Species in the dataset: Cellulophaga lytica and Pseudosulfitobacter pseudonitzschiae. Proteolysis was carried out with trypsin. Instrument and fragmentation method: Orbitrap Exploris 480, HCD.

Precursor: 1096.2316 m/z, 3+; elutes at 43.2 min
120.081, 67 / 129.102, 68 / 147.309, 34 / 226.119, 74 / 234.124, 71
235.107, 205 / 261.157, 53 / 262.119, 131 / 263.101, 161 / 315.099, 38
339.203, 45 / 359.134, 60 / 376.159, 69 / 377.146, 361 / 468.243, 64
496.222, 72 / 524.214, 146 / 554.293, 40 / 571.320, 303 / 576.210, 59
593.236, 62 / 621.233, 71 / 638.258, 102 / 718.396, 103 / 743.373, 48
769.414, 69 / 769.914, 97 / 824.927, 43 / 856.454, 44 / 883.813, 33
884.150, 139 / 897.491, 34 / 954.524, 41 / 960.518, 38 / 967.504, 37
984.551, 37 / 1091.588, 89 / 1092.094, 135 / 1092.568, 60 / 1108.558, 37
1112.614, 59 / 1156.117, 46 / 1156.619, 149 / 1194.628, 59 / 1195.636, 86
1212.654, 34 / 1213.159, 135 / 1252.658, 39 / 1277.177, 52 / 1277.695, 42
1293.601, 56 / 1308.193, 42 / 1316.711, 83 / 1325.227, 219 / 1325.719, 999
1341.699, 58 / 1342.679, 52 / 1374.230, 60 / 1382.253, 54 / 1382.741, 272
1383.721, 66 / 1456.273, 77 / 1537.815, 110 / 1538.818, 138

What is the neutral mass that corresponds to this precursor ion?
Neutral mass = 3 × (m/z − 1.00728) = 3285.673 Da.

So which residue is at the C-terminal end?
K, lysine.

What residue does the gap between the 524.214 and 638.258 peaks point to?
Gap 114.044: asparagine (N), residue mass 114.043.

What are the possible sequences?
DFNFNPQLEGFAIKQPVFSFNKFPNVNK, 99%

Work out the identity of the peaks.
120.081 = immonium F, 129.102 = y1-18, 226.119 = int(PQ), 234.124 = int(FN-28), 235.107 = a2, 261.157 = y2, 262.119 = int(FN), 263.101 = b2, 339.203 = int(PQL), 359.134 = b3-18, 376.159 = int(NFN), 377.146 = b3, 468.243 = int(PQLE), 496.222 = a4, 524.214 = b4, 554.293 = y9^2, 571.320 = y5, 621.233 = b5-17, 638.258 = b5, 718.396 = y6, 769.414 = y13^2, 769.914 = y13^2+i, 824.927 = y14-17^2, 897.491 = y15^2, 960.518 = y8, 1091.588 = y19^2, 1092.094 = y19^2+i, 1156.117 = y20^2, 1194.628 = y10, 1195.636 = y10+i, 1212.654 = y21^2, 1316.711 = y23-17^2, 1325.227 = y23^2, 1341.699 = y11, 1382.253 = y24^2, 1537.815 = y13, 1538.818 = y13+i

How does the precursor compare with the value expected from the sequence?
The error is +3.6 ppm relative to the theoretical m/z of 1096.2276.